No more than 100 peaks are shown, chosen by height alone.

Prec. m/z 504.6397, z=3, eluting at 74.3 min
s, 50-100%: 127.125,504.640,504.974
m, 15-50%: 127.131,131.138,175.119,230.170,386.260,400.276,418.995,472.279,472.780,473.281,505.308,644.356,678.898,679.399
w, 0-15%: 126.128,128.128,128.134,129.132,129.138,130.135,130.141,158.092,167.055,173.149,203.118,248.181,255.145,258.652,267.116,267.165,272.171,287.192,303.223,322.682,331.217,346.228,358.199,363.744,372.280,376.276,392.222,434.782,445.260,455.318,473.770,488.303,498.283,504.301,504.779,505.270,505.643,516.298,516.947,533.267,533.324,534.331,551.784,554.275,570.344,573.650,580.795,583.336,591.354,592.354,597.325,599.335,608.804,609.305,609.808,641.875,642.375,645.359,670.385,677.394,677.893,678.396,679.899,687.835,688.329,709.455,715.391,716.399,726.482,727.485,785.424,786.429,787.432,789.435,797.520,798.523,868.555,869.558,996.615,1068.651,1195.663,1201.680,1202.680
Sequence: [TMT6plex]-TNAQAAPK[TMT6plex]PR (99%)
Mods: a TMT 6/10/11-plex tag on the N-terminus and a TMT 6/10/11-plex tag on K8 | Elemental formula: C60[13C]8H116N18[15N]2O18 | Calculated monoisotopic mass: 1510.8986 Da | Error: -0.8 ppm | Explained intensity: 56% | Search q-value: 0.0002 | Species: Homo sapiens | Neutral mass: 1510.897 Da
Fragment matches: reporter at 126.13, reporter at 127.13, reporter at 127.13, reporter at 128.13, reporter at 128.13, reporter at 129.13, reporter at 129.14, reporter at 130.14, reporter at 130.14, reporter at 131.14, y1-NH3 at 158.09, y1 at 175.12, whole tag at 230.17, y2-NH3 at 255.15, y2 at 272.17, a1 at 303.22, b1 at 331.22, y4++ at 363.74, y6++ at 434.78, b2 at 445.26, a3 at 488.30, b3-H2O at 498.28, p+++ at 504.64, p+++ iso1 at 504.97, p+++ iso2 at 505.31, p+++ iso3 at 505.64, b3 at 516.30, y9++ at 591.35, b4 at 644.36, b4 iso1 at 645.36, y4-NH3 at 709.46, b5 at 715.39, b5 iso1 at 716.40, y4 at 726.48, y4 iso1 at 727.49, b6 at 786.43, b6 iso1 at 787.43, y5 at 797.52, y5 iso1 at 798.52, y6 at 868.56, y6 iso1 at 869.56, y7 at 996.62

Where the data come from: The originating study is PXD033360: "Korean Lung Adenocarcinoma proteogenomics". The biological material was derived from Homo sapiens. Conditions of this sample: material: lung tissue; clinical group: never-smoker lung adenocarcinoma without EGFR or ALK alteration; extract: tryptic peptides, high-pH reversed-phase fraction, global proteome; fraction: 24. Proteins were subjected to digestion with trypsin. Spectra from Q Exactive, fragmentation method HCD.